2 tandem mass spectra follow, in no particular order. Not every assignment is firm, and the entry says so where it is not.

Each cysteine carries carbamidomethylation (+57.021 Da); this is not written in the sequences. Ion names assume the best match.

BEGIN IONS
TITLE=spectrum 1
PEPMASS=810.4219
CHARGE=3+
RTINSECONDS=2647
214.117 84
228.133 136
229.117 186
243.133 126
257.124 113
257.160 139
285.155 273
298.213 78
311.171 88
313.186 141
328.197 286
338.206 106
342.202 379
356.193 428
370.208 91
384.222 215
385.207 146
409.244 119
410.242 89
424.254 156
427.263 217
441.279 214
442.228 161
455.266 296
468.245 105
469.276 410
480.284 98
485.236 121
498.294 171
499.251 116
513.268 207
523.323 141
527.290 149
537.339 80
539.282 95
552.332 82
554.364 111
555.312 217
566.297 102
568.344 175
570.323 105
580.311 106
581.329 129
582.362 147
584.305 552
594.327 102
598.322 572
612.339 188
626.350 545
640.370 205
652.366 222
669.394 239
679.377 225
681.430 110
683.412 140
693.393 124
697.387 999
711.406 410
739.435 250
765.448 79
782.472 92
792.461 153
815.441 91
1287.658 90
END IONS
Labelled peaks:
  739.435 b8
  228.133 b3
  815.441 y7
Proposed peptide: GVAILGVESVTDPNPYPTGLYHK with an M+2 precursor
Confidence in the match: very low
Other possibilities: GVAILGVESVTDPN[Deamidated]PYPTGLYHK with an M+1 precursor, very low

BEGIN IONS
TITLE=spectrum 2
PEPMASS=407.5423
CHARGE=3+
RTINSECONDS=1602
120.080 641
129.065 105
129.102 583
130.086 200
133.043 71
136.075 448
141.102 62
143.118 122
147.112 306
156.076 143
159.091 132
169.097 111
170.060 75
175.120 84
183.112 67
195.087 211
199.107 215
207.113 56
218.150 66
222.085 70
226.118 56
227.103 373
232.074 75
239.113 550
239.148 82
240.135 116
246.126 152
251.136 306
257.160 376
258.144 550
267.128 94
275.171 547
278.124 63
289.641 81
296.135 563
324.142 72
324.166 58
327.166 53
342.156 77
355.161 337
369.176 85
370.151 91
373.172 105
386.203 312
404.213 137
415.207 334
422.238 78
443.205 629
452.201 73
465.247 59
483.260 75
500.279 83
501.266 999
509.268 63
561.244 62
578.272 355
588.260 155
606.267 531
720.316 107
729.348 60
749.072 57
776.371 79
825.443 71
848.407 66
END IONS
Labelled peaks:
  501.266 y4
  120.080 F immonium
  443.205 b4
  129.102 y1-H2O
  296.135 b3
  239.113 b2
  258.144 y2-NH3
  275.171 y2
  606.267 b5
  136.075 Y immonium
  257.160 y2-H2O
  227.103 PE internal
  578.272 a5
  355.161 PEQ internal
  415.207 a4
  386.203 y3-H2O
  251.136 y4^2+
  147.112 y1
  199.107 PE-CO internal
  195.087 HG internal
  130.086 y1-NH3
  588.260 b5-H2O
  404.213 y3
  342.156 HGF internal
  483.260 y4-H2O
  278.124 b3-H2O
Proposed peptide: THGFYIPEQK with an M+1 precursor
Confidence in the match: very high
Modified residues: none | Molecular formula: C57H82N14O16 | Order taken from the database: T1-H2

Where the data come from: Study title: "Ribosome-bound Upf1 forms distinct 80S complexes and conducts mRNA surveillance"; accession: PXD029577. Biological source: Saccharomyces cerevisiae. Sample details: method: Orbitrap Fusion Lumos, C-terminal FLAG tag dataset. Digested with trypsin.